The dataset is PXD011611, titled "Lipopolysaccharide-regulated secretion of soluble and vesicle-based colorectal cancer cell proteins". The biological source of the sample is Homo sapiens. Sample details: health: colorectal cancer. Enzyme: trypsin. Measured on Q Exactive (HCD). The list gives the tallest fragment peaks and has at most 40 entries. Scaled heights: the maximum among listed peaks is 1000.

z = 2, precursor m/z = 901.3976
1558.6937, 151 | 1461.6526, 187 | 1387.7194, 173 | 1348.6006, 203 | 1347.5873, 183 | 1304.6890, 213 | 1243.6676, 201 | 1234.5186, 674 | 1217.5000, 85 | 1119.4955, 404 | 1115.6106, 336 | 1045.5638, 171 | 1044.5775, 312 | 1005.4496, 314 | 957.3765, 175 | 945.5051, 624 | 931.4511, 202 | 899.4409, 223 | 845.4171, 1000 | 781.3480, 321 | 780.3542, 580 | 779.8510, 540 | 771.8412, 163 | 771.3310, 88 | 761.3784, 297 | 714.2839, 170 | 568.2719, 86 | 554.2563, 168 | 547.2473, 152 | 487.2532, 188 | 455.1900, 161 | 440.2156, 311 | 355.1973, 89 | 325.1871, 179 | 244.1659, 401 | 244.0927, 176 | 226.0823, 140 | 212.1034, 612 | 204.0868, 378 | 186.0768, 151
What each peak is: {"212.1034": "int(PN)", "226.0823": "b2-H2O", "244.0927": "b2", "244.1659": "y2", "325.1871": "int(PNL)", "355.1973": "y3-NH3", "440.2156": "int(PNLD)", "455.1900": "b4", "487.2532": "y4", "554.2563": "int(PNLDN)", "568.2719": "b5", "714.2839": "int(PNLDNC(+57.02))", "771.3310": "y13-NH3²⁺", "779.8510": "y13²⁺", "780.3542": "y13²⁺+i", "845.4171": "y7", "957.3765": "b8", "1005.4496": "y8", "1119.4955": "y9", "1217.5000": "y10-NH3", "1234.5186": "y10", "1347.5873": "y11", "1348.6006": "y11+i", "1461.6526": "y12", "1558.6937": "y13"}
What it could be:
1. S(+27.99)QPNLDNC(+57.02)PFNDQPK, probability 0.50
2. (+27.99)-SQPNLDNC(+57.02)PFNDQPK, probability 0.35
Too few site-determining ions to place the modification firmly.